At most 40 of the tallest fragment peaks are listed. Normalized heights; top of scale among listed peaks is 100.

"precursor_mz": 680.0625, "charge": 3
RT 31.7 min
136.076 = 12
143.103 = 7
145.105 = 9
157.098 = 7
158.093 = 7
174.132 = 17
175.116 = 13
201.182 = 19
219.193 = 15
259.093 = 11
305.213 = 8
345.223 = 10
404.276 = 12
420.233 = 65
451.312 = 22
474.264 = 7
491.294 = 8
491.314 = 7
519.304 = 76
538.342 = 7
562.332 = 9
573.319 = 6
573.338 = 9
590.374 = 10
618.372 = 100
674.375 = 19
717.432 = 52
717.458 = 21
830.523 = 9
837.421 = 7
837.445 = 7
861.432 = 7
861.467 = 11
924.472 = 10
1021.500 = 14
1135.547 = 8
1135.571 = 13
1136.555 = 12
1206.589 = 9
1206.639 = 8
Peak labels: 451.31 y1 +K[iTRAQ8plex], 404.28 b1 +[iTRAQ8plex]-V, 519.30 b2 +N[Deamidated], 861.47 b5 +NLD, 491.31 a2, 305.21 cleaved tag
First choice: [iTRAQ8plex]-VN[Deamidated]NLDLTGITLQK[iTRAQ8plex]
How sure: 25%
Lower-ranked matches: [iTRAQ8plex]-DVPSSAALPIIRPALGR as its M+1 isotope [10%]; something else [65%]
Neutral mass: 2037.166 Da

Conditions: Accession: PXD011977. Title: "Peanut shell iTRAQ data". Species sampled: Arachis hypogaea. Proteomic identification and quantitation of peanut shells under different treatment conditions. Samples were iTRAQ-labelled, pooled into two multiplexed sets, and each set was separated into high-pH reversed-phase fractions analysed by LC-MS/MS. Recorded for this sample: run type: fraction series; material: shell; extract: high-pH reversed-phase peptide fraction; itraq channels: mixed treatment conditions. The proteins had been digested by trypsin. The spectra were recorded on TripleTOF 5600.